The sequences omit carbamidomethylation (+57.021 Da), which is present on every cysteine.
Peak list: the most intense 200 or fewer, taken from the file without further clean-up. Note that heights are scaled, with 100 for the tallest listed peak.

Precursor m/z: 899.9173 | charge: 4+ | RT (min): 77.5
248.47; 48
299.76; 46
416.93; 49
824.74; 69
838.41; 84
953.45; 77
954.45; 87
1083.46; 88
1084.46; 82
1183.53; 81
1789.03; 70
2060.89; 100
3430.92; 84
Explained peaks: {"838.41": "y8", "953.45": "y9", "954.45": "y9 isotope", "1083.46": "b10", "1084.46": "b10 isotope"}
Best match: FLSEHPGGEEVLLEQAGADATESFEDVGHSPDAR
Probability correct: 60%
Observed mass: 3595.640 Da

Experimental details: Organism: Mus musculus. Protease used: trypsin. Recorded on Q Exactive.